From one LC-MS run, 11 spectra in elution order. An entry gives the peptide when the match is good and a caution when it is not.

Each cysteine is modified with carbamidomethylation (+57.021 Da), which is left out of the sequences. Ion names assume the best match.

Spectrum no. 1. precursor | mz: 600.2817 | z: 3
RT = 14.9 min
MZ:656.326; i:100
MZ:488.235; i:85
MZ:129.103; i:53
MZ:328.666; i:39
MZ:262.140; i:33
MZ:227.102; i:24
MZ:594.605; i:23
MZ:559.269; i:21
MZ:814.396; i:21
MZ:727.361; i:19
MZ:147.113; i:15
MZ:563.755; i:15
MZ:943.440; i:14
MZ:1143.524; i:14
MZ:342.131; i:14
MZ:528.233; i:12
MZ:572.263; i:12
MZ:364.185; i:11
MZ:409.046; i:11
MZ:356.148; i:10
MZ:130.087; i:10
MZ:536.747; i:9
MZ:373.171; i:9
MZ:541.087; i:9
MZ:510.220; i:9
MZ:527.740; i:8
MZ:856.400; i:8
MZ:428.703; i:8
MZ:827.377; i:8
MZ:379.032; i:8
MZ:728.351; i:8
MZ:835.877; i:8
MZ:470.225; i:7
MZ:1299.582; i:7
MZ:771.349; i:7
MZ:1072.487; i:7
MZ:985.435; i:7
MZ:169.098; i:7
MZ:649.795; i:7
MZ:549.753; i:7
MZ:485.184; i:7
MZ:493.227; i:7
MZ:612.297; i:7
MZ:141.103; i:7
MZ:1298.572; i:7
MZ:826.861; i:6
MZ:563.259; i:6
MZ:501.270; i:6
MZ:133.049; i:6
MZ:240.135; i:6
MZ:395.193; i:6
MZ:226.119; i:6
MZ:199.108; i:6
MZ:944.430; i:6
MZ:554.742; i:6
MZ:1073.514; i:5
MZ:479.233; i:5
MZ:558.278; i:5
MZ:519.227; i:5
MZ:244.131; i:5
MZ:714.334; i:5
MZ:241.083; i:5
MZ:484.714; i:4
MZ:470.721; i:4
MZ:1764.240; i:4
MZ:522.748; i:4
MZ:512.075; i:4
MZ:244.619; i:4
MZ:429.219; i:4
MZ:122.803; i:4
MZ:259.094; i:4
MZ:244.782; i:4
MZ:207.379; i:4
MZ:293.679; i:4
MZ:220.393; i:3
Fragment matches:
mz,ion
129.10,y1-H2O
130.09,y1-NH3
141.10,internal AP-CO
147.11,y1
169.10,internal AP
199.11,internal PE-CO
227.10,internal PE
240.14,b2-H2O
241.08,internal EE-H2O
244.13,y2-H2O
244.62,y4^2
259.09,internal EE
262.14,y2
328.67,y6^2
342.13,internal PED
356.15,b3-NH3
364.19,b6^2
373.17,b3
395.19,internal PAPE
428.70,b7^2
470.23,y4-H2O
484.71,b8-NH3^2
485.18,internal PEEE
488.24,y4
493.23,b8^2
501.27,b4
510.22,internal PAPED
527.74,b9-H2O^2
528.23,b9-NH3^2
536.75,b9^2
559.27,y5
563.26,b10-H2O^2
563.76,b10-NH3^2
572.26,b10^2
594.61,parent-NH3^3
649.80,y12^2
656.33,y6
727.36,b6
771.35,y14^2
814.40,y8
826.86,b15^2
835.88,y15^2
856.40,b7
943.44,y9
985.44,b8
1072.49,b9
1143.52,b10
1298.57,y12
1299.58,y12 13C
Candidates:
1. KEDKPEEESAPAPEDK: 99%
Modified residues: none
Monoisotopic mass: 1797.8269 Da
Matched intensity: 84%
Bonds covered: 13 of 15
Measured neutral mass: 1797.823 Da

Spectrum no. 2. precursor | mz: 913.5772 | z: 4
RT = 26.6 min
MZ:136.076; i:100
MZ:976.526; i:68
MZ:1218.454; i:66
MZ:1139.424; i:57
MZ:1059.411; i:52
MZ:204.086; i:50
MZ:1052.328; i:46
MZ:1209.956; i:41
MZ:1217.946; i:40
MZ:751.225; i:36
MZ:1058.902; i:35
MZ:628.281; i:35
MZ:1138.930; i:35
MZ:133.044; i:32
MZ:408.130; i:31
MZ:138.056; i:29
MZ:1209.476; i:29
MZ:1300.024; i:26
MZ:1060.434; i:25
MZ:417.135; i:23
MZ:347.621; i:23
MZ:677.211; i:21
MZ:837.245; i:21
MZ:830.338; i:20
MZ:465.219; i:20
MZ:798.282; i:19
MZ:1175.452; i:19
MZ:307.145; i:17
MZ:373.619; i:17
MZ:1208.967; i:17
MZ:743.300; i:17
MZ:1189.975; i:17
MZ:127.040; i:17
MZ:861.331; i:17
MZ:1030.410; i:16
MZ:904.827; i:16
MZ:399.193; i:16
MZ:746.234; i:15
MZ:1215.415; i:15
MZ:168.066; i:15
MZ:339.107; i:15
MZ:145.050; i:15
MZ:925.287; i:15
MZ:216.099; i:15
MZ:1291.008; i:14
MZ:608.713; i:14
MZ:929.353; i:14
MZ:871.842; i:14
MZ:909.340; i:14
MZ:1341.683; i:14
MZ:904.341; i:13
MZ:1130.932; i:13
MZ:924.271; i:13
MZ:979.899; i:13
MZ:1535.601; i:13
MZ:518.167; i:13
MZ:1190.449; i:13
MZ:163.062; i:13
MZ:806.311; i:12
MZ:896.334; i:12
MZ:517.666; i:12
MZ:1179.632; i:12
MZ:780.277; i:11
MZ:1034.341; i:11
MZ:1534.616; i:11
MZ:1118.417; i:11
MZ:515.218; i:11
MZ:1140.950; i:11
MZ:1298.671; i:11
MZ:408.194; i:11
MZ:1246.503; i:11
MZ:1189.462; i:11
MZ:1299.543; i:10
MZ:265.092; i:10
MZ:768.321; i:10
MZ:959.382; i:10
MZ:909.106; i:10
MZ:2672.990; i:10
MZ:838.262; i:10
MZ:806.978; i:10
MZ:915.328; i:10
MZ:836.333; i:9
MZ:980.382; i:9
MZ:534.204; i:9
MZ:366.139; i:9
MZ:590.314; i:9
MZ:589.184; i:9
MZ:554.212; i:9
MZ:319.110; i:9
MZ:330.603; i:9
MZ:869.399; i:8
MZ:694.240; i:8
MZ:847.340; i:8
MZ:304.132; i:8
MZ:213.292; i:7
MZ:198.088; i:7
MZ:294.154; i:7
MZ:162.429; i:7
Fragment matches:
mz,ion
133.04,a1
136.08,Y immonium
307.15,y2
319.11,internal GTC
408.19,y3
465.22,y4
628.28,y5
677.21,b6
743.30,y6
830.34,y7
836.33,y14^2
837.25,b7
871.84,y15^2
909.34,y24^3
924.27,b8
929.35,y16^2
979.90,y17^2
1030.41,y18^2
1052.33,b9
1058.90,y19^2
1059.41,y19^2 13C
1118.42,y9
1138.93,y20^2
1139.42,y20^2 13C
1175.45,y10
1189.46,y21^2
1208.97,y22-H2O^2
1209.48,y22-NH3^2
1215.42,b10
1217.95,y22^2
1218.45,y22^2 13C
1246.50,y11
1291.01,y23-NH3^2
Candidates:
1. CPN[Deamidated]GSCCSQYGTCGTTDAHCQAGCQSDYGTCK as its M+2 isotope: 90%
Modified residues: deamidation on N3
Monoisotopic mass: 3648.2833 Da
Matched intensity: 46%
Bonds covered: 22 of 31
Measured neutral mass: 3650.280 Da (M+2 peak)

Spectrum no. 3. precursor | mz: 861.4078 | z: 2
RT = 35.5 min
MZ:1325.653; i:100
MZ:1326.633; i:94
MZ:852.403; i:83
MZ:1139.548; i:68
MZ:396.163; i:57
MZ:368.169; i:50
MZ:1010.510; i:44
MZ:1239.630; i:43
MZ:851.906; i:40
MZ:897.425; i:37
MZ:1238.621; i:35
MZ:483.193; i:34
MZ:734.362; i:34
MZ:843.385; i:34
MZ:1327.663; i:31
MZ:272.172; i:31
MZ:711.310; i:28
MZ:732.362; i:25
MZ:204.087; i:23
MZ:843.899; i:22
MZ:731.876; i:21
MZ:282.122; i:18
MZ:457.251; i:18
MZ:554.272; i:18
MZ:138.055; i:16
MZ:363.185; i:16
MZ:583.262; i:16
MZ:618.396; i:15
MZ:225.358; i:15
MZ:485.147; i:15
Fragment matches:
mz,ion
272.17,y2
282.12,internal SGH
368.17,a4
396.16,b4
457.25,y4
483.19,b5
711.31,b7
734.36,y6
851.91,parent-H2O^2
852.40,parent-NH3^2
897.43,y7
1010.51,y8
1139.55,y9
1238.62,y10
1239.63,y10 13C
1325.65,y11
Candidates:
1. NSGHSVELYNYGQPR as its M+1 isotope: 99%
Modified residues: none
Monoisotopic mass: 1719.7965 Da
Matched intensity: 67%
Bonds covered: 8 of 14
Measured neutral mass: 1720.801 Da (M+1 peak)

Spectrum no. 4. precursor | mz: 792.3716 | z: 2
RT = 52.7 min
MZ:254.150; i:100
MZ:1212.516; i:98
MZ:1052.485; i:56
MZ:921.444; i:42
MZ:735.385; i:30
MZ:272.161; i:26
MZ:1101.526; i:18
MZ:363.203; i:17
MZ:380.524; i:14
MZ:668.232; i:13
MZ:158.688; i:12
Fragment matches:
mz,ion
254.15,b3-H2O
272.16,b3
363.20,y3
735.39,y6
921.44,y8
1052.49,y9
1212.52,y10
Candidates:
1. GTLVCMEGPQFSTR as its M+1 isotope: 90%
Modified residues: only the fixed ones
Monoisotopic mass: 1581.7279 Da
Matched intensity: 87%
Bonds covered: 6 of 13
Measured neutral mass: 1582.729 Da (M+1 peak)

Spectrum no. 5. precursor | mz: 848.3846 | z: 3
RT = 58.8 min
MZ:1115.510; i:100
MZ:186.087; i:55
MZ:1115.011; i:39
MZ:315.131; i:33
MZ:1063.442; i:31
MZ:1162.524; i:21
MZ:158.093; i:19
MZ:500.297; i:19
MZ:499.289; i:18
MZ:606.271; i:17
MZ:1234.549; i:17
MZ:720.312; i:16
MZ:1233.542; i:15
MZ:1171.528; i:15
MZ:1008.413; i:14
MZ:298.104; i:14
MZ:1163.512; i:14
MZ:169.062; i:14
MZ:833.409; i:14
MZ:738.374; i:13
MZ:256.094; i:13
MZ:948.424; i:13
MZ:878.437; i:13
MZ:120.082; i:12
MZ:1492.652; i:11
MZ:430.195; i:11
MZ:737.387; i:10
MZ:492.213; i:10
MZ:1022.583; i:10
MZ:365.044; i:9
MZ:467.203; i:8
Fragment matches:
mz,ion
120.08,F immonium
158.09,a2
169.06,b2-NH3
186.09,b2
298.10,b3-NH3
315.13,b3
606.27,y5
720.31,y6
833.41,y7
948.42,y8
1063.44,y9
1115.01,y20^2
1115.51,y20^2 13C
1162.52,y10
1233.54,y11
1234.55,y11 13C
1492.65,y13
Candidates:
1. NAEPQGFGHICVAVDDLNAACER: 90%
Modified residues: only the fixed ones
Monoisotopic mass: 2542.1329 Da
Matched intensity: 71%
Bonds covered: 10 of 22
Measured neutral mass: 2542.132 Da

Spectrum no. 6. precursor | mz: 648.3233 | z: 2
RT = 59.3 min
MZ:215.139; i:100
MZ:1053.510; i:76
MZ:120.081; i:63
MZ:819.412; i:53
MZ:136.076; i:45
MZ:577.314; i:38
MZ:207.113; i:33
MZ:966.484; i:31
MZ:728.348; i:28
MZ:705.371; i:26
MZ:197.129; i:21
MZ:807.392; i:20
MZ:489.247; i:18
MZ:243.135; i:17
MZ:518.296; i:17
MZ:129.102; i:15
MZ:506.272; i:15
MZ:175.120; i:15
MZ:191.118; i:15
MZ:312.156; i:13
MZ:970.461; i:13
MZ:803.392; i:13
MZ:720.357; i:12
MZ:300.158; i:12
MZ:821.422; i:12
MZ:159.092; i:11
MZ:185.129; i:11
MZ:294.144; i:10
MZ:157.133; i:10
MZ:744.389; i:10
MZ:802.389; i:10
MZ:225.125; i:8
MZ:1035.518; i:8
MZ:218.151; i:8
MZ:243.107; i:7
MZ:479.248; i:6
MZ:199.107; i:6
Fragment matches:
mz,ion
120.08,F immonium
159.09,W immonium
175.12,y1
215.14,a2
225.13,b2-H2O
243.14,b2
312.16,b3-H2O
489.25,y3-NH3
506.27,y3
577.31,y4
705.37,y5
802.39,y6-NH3
819.41,y6
966.48,y7
1035.52,y8-H2O
1053.51,y8
Candidates:
1. EISFNQAW[Dioxidation]LR: 85%
Modified residues: dioxidation on W8
Monoisotopic mass: 1294.6306 Da
Matched intensity: 61%
Bonds covered: 7 of 9
Measured neutral mass: 1294.632 Da

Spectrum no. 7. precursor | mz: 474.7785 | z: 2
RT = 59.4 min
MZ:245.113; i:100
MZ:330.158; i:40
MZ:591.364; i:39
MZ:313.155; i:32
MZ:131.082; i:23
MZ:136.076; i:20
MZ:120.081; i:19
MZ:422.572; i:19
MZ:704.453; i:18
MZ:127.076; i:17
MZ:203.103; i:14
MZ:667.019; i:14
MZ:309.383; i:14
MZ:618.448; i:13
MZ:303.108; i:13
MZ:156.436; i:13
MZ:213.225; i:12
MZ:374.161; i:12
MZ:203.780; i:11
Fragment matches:
mz,ion
245.11,y2
591.36,b6
704.45,b7
Candidates:
1. LGLLHGIPE: 40%
Measured neutral mass: 947.542 Da

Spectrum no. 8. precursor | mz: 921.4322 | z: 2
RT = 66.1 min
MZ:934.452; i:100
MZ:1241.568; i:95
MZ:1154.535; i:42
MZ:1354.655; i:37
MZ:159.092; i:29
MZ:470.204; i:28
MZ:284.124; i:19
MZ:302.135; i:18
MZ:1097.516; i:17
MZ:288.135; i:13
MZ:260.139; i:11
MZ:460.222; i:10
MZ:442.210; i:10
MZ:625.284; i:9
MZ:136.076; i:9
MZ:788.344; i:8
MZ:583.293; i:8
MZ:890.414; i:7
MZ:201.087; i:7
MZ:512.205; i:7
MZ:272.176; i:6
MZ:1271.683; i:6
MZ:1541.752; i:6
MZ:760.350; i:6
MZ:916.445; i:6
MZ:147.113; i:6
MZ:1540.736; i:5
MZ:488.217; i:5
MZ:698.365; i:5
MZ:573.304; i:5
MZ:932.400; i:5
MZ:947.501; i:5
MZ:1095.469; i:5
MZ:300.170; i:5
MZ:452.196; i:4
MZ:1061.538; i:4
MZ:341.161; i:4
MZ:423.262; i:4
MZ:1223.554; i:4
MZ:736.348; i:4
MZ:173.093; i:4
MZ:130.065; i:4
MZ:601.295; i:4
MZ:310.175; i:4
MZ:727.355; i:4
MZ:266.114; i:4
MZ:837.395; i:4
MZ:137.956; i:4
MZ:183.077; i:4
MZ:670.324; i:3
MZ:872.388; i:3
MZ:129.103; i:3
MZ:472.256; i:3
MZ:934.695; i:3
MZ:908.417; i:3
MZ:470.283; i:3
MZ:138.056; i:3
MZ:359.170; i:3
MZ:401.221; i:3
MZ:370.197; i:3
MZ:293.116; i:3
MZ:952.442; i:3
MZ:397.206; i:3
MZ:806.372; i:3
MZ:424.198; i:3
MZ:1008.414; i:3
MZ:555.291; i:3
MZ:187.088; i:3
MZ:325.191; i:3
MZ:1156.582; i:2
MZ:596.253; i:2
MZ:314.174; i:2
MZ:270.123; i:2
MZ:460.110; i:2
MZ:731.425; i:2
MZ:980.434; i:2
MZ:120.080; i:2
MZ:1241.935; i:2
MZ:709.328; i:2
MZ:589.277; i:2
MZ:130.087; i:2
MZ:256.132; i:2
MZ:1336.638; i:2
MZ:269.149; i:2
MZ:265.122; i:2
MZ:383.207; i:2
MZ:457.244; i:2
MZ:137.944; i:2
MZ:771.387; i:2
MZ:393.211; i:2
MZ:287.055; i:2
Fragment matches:
mz,ion
129.10,y1-H2O
130.09,y1-NH3
136.08,Y immonium
147.11,y1
159.09,W immonium
173.09,a2
183.08,b2-H2O
201.09,b2
260.14,internal TW-CO
270.12,internal TW-H2O
272.18,internal WL-CO
284.12,b3-H2O
288.14,internal TW
300.17,internal WL
302.14,b3
310.18,y2
341.16,internal ATW-H2O
359.17,internal ATW
383.21,internal TWL-H2O
401.22,internal TWL
423.26,y3
460.22,a4
470.20,b4-H2O
472.26,internal ATWL
488.22,b4
573.30,a5
583.29,b5-H2O
601.30,b5
625.28,internal PTD[Dehydrated]SEL
670.32,b6-H2O
736.35,y6
837.40,y7
890.41,b8-H2O
908.42,b8
916.45,y8-H2O
934.45,y8
1097.52,y9
1154.54,y10
1223.55,y11-H2O
1241.57,y11
1336.64,y12-H2O
1354.66,y12
1540.74,y13
1541.75,y13 13C
Candidates:
1. EATWLSGYPTD[Dehydrated]SELYK: 35%
2. EATWLSGYPTDS[Dehydrated]ELYK: 35%
3. EATWLSGYPTDSE[Dehydrated]LYK: 15%
Measured neutral mass: 1840.850 Da

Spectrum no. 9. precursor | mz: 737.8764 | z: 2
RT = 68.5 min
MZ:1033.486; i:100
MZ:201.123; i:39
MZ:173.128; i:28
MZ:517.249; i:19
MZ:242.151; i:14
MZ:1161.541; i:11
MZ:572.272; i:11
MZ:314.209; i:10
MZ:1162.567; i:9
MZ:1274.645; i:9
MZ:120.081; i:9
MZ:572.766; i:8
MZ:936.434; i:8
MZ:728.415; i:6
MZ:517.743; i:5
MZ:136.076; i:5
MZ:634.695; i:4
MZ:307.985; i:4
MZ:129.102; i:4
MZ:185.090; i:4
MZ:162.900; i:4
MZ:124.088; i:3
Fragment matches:
mz,ion
120.08,F immonium
173.13,a2
201.12,b2
242.15,internal LQ
314.21,b3
517.25,y8^2
572.27,y9-H2O^2
572.77,y9-NH3^2
936.43,y7
1033.49,y8
1161.54,y9
1274.65,y10
Candidates:
1. TVLQPFSEFHNR: 85%
Modified residues: none
Monoisotopic mass: 1473.7365 Da
Matched intensity: 85%
Bonds covered: 4 of 11
Measured neutral mass: 1473.738 Da

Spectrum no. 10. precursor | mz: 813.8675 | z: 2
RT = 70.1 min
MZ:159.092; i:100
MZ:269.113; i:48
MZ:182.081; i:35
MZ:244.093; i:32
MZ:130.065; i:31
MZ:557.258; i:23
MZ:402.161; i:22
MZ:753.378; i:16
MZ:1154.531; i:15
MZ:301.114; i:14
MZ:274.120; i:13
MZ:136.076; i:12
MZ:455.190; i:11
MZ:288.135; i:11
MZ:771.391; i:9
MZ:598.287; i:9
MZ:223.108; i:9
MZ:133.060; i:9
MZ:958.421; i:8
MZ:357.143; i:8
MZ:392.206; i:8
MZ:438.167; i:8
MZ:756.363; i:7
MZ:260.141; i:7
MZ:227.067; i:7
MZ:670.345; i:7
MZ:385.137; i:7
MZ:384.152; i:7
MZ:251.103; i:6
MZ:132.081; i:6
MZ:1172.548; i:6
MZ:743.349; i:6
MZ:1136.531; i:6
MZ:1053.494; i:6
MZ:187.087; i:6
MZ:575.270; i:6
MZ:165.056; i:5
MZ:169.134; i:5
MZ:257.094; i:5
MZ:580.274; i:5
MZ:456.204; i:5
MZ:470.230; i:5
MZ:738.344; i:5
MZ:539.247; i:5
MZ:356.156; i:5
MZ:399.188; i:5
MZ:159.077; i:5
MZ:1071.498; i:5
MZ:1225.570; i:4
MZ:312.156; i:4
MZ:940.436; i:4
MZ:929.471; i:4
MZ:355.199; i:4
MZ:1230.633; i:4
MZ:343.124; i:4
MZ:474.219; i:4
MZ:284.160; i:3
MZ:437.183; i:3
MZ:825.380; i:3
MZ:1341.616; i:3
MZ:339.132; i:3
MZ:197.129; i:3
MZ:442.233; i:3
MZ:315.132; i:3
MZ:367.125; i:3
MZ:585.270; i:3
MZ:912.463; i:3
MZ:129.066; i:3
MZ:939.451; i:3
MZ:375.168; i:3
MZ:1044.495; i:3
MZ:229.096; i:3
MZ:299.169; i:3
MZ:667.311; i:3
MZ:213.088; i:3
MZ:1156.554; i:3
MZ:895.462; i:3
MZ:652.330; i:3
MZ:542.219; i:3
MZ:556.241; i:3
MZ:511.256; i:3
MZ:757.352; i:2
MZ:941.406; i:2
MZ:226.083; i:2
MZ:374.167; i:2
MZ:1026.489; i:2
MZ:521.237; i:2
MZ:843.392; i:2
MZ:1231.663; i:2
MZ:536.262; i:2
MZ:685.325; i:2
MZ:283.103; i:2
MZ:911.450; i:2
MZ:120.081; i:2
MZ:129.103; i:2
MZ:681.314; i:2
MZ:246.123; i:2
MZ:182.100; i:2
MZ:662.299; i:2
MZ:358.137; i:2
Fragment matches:
mz,ion
136.08,Y immonium
159.08,internal GT
159.09,W immonium
169.13,internal PV-CO
182.08,y1
197.13,internal PV
226.08,b2-H2O
227.07,b2-NH3
244.09,b2
246.12,internal WS-CO
251.10,y2-H2O
260.14,internal TW-CO
269.11,y2
274.12,internal WS
283.10,b3-H2O
284.16,internal PVS
288.14,internal TW
301.11,b3
355.20,internal GTPV
374.17,a4
375.17,internal TWS
384.15,b4-H2O
385.14,b4-NH3
402.16,b4
437.18,y3-H2O
442.23,internal PVSAS
455.19,y3
556.24,y4
557.26,internal PVSASD
580.27,b6-H2O
598.29,b6
667.31,b7-H2O
685.33,b7
738.34,b8-H2O
756.36,b8
825.38,b9-H2O
843.39,b9
958.42,b10
1053.49,b11-H2O
1071.50,b11
1154.53,b12-H2O
1172.55,b12
1225.57,y11
1341.62,b13-NH3
Candidates:
1. DQGTPVSASDLTWSY: 99%
Modified residues: none
Monoisotopic mass: 1625.7209 Da
Matched intensity: 64%
Bonds covered: 12 of 14
Measured neutral mass: 1625.720 Da

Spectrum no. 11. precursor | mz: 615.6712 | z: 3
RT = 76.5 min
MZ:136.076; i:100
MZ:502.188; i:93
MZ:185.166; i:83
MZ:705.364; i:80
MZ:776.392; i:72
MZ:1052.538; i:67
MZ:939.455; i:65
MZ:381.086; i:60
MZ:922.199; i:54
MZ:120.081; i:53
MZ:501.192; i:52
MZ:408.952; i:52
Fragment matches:
mz,ion
136.08,Y immonium
185.17,a2
705.36,y6
776.39,y7
939.46,y8
1052.54,y9
Candidates:
1. IVNSLPAPIYAWSVADK as its M+1 isotope: 90%
Modified residues: none
Monoisotopic mass: 1842.9880 Da
Matched intensity: 56%
Bonds covered: 4 of 16
Measured neutral mass: 1843.992 Da (M+1 peak)

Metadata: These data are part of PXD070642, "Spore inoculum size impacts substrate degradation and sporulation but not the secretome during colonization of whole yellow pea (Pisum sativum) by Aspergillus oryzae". The study covers Lathyrus oleraceus and Aspergillus oryzae RIB40. Aqueous extracts of colonized peas; SDC lysis, TCEP/CAA reduction-alkylation, Lys-C/trypsin digestion, C18 cleanup; nanoLC C18 85 min gradient, Orbitrap Exploris 480 DDA HCD, technical triplicates. Conditions of this sample: material: aqueous extract of colonized pea; time: 7 days; medium: whole yellow pea (solid-state fermentation). Digestion: trypsin. What were the spectra measured on? Orbitrap Exploris 480.